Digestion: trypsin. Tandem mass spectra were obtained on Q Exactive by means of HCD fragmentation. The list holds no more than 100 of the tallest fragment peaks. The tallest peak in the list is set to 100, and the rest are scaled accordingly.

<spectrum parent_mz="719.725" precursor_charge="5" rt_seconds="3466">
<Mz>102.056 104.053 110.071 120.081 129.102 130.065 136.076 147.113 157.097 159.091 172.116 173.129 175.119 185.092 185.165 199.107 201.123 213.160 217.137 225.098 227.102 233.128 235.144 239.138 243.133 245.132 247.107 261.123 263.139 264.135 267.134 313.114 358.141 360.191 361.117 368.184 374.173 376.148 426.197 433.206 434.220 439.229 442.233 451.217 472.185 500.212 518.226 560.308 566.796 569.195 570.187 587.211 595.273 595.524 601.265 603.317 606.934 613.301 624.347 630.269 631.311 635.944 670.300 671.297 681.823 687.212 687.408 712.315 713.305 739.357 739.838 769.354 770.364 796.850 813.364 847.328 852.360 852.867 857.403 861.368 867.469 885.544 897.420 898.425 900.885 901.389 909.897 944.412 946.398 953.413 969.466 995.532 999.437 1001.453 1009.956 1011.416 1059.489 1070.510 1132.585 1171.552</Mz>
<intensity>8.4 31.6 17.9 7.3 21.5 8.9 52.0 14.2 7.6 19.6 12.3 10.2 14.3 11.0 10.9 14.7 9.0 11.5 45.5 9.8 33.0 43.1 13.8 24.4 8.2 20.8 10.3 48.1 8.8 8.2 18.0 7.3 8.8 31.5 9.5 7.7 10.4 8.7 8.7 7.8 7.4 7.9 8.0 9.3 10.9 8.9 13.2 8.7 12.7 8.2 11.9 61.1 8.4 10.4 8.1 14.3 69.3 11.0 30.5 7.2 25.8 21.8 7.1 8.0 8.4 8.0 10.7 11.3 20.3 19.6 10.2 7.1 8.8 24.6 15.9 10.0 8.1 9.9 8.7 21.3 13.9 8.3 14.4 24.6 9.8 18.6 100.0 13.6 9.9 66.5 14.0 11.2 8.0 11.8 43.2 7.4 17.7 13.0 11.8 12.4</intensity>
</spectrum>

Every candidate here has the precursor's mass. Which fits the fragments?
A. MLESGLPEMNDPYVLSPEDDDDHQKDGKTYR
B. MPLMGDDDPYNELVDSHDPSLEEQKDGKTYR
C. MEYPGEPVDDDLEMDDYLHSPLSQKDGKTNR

A, sequence MLESGLPEMNDPYVLSPEDDDDHQKDGKTYR. Totals of matched b and y ions: 21 for A, 5 for B and 1 for C.

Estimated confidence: confident, 99%
Assigned peaks: 909.897 y15++, 606.934 y15+++, 953.413 y16++, 587.211 internal-PEMND, 136.076 Y immonium, 261.123 internal-PY, 217.137 a2, 1009.956 y17++, 233.128 internal-PY-CO, 227.102 internal-PE, 104.053 M immonium, 360.191 internal-PYV, 624.347 y5, 631.311 b6, 796.850 y13++, 635.944 y16+++, 861.368 y14++, 245.132 b2, 901.389 y15-NH3++, 110.071 H immonium, 1059.489 y18++, 199.107 internal-PE-CO, 603.317 a6, 175.119 y1, 867.469 y7, 235.144 internal-YV-CO, 944.412 y16-H2O++, 518.226 b5, 566.796 y9++, 1132.585 y9, 213.160 internal-VL, 995.532 y8, 185.092 internal-SP, 613.301 b6-H2O, 185.165 internal-VL-CO, 472.185 internal-PEMN, 374.173 b3, 173.129 internal-LS-CO, 852.867 y14-H2O++ 13C, 900.885 y15-H2O++, 361.117 internal-MND, 201.123 internal-LS, 500.212 b5-H2O, 358.141 internal-PEM, 263.139 internal-YV, 376.148 internal-DPY, 560.308 internal-PYVLS, 857.403 b8, 681.823 y11++, 102.056 E immonium, 243.133 internal-LE, 852.360 y14-H2O++, 687.212 internal-PEDDDD, 439.229 y3, 157.097 internal-SP-CO